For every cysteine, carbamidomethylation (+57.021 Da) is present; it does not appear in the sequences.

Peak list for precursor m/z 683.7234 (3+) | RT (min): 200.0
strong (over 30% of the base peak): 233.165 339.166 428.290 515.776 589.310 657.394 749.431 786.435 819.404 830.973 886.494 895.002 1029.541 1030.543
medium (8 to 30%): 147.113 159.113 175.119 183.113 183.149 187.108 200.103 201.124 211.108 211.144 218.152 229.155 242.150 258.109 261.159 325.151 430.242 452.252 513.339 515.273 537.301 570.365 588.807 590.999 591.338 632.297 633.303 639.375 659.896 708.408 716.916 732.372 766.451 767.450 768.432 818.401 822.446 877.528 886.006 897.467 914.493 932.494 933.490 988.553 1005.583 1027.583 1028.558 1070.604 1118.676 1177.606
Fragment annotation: y1 = 147.113, y2-NH3 = 201.124, y2 = 218.152, a2 = 233.165, b2 = 261.159, y4 = 428.290, y12^2+ = 659.896, y13-NH3^2+ = 708.408, y13^2+ = 716.916, y7 = 749.431, y14^2+ = 766.451, b7 = 818.401, y15^2+ = 830.973, y8 = 877.528, y16-NH3^2+ = 886.494, y16^2+ = 895.002, y9-NH3 = 988.553, y9 = 1005.583, y10 = 1118.676
Candidate: FLQEVNSLIQKPSHPLAK
Posterior probability: 99%
Error: +3.2 ppm
Intensity explained: 31%
Bonds covered: 13 of 17
Protein's organism: Homo sapiens
Precursor neutral mass: 2048.148 Da
Order not shown by the fragments: F1-L2, P12-H14, P15-L16

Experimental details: The origin of the sample is Homo sapiens. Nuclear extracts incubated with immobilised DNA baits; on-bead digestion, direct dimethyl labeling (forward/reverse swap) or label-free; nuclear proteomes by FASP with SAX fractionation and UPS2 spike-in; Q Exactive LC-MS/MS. Sample details: material: peripheral blood mononuclear cell nuclear extract; treatment: none (nuclear proteome); extract: nuclear extract, FASP digest; method: label-free, SAX fractionation; fraction: SAX pH 11. For digestion, trypsin was used. Fragmentation by HCD.